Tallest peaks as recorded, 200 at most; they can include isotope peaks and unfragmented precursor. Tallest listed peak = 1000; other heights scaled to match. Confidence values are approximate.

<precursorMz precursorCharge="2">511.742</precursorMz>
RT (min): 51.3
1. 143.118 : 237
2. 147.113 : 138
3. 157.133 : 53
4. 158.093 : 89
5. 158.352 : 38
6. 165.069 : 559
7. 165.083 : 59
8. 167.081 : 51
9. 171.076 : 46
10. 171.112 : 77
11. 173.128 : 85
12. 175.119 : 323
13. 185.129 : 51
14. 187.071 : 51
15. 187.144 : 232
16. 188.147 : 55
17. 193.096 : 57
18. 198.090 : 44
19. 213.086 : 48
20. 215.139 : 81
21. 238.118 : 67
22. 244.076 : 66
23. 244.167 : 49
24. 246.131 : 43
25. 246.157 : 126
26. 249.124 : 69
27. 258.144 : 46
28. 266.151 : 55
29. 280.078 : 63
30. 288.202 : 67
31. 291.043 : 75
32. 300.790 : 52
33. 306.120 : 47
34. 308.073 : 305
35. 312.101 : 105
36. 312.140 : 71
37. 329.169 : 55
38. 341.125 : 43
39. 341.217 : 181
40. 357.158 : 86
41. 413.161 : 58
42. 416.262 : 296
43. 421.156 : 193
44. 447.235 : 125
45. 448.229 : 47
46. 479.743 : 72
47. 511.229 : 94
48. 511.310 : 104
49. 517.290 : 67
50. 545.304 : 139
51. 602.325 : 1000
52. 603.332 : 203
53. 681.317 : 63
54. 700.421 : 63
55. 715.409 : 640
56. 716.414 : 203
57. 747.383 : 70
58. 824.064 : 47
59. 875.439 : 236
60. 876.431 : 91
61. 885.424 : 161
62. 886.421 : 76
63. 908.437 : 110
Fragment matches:
- 175.119: y1
- 246.157: y2
- 416.262: y4
- 545.304: y5
- 602.325: y6
- 715.409: y7
- 875.439: y8
- 308.073: b2
- 421.156: b3
- 158.093: y1-NH3
- 244.076: b2-CH4SO
- 357.158: b3-CH4SO
- 280.078: a2
- 479.743: precursor-CH4SO^2+
- 143.118: internal-LG-CO
- 157.133: internal-IA-CO
- 171.112: internal-LG
- 185.129: internal-IA
- 187.071: internal-GE
- 603.332: y6 iso1
- 716.414: y7 iso1
Peptide candidates:
* M[+15.9949]C[+57.0215]LGEGIAR: almost certain
PTMs: oxidation on M1 and carbamidomethylation on C2
Theoretical neutral mass: 1021.4685 Da
Share of listed intensity explained: 55%
Bonds covered: 7 of 8
From protein: Cytochrome P450 2B3 (Cyp2b3, P13107)
Protein positions: 435-443
Species: Rattus norvegicus
Neutral mass: 1021.469 Da
Order taken from the database: G6-I7

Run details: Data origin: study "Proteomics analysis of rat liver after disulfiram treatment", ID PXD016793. Derived from Rattus norvegicus. Conditions of this sample: strain: Sprague-Dawley; material: liver; treatment: none (standard diet alone); dose: 0 mg/kg body weight; medium: standard diet; time: 12 weeks. Proteins were cut into peptides with trypsin. How were the spectra acquired? On Q Exactive, using HCD.